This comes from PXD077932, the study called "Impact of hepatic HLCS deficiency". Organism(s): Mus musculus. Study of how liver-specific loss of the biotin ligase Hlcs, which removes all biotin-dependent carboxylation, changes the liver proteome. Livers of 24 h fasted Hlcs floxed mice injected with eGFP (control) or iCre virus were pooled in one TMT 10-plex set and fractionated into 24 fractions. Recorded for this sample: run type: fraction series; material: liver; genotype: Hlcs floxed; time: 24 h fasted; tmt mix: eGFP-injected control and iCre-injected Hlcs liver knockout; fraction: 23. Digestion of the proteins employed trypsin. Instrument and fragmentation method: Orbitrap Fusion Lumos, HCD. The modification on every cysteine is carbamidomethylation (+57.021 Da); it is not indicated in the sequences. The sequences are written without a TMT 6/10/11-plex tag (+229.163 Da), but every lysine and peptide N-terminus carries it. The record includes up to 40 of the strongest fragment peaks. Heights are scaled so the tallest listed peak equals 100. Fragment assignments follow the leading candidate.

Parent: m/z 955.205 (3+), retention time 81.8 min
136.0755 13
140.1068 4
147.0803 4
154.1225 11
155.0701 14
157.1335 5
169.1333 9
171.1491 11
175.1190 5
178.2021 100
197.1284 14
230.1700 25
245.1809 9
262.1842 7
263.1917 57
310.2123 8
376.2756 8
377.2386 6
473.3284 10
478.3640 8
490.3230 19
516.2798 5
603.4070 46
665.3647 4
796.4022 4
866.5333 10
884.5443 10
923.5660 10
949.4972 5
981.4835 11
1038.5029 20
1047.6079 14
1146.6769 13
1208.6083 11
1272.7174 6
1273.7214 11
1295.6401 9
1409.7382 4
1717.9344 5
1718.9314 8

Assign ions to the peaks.
136.0755 -> imm. Y; 175.1190 -> y1; 230.1700 -> whole tag; 310.2123 -> PVI internal; 377.2386 -> b1; 490.3230 -> b2; 603.4070 -> b3; 665.3647 -> y5; 796.4022 -> y6; 866.5333 -> b6-H2O; 884.5443 -> b6; 981.4835 -> y8; 1038.5029 -> y9; 1047.6079 -> b7; 1146.6769 -> b8; 1208.6083 -> y11; 1295.6401 -> y12; 1717.9344 -> y16; 1718.9314 -> y16 13C

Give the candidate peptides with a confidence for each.
1) FLLPPSYVPVILSGLGGQMTFIER	0.99

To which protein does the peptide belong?
UDP-glucuronosyltransferase 2B17 (Ugt2b17, P17717), residues 188 to 211; it is shared, with other genes numbering 3.

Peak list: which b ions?
b1, b2, b3, b6, b7 and b8.